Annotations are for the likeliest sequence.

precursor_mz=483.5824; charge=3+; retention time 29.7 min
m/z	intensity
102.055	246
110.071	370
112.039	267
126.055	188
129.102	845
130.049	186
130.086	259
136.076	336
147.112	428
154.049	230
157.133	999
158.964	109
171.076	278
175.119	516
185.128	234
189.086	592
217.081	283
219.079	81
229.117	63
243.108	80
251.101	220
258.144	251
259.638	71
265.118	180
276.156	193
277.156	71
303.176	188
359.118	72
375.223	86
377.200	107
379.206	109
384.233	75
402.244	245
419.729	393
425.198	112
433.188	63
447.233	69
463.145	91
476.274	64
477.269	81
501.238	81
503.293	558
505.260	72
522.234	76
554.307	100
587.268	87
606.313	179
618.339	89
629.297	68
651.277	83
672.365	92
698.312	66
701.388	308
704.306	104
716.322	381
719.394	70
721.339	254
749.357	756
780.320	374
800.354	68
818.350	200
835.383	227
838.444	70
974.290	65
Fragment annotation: 147.112: y1, 276.156: y2, 377.200: y3, 505.260: y4, 618.339: y5, 719.394: y6, 501.238: b4, 629.297: b5, 129.102: y1-H2O, 130.086: y1-NH3, 258.144: y2-H2O, 701.388: y6-H2O, 102.055: imm. E
Top candidate: TRNEQTTIQTEK [90%]
Mods: none; Monoisotopic mass: 1447.7267 Da; Precursor mass error: -0.9 ppm; Explained intensity: 22%; Backbone bonds with an ion: 8 of 11; Protein: Sister chromatid cohesion protein 1 (MCD1, Q12158); Residues: 461-472; Species: Saccharomyces cerevisiae

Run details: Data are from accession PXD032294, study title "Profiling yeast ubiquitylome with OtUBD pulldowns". The sample material stems from Saccharomyces cerevisiae. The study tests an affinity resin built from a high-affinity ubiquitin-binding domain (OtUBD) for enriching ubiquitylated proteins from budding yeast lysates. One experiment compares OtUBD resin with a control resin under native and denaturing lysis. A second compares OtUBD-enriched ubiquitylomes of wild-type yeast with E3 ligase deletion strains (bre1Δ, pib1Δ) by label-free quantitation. Sample conditions: material: whole cell lysate, affinity pulldown eluate; medium: YPD; time: mid-exponential phase. Protein cleavage by trypsin. The mass spectrometer was Q Exactive.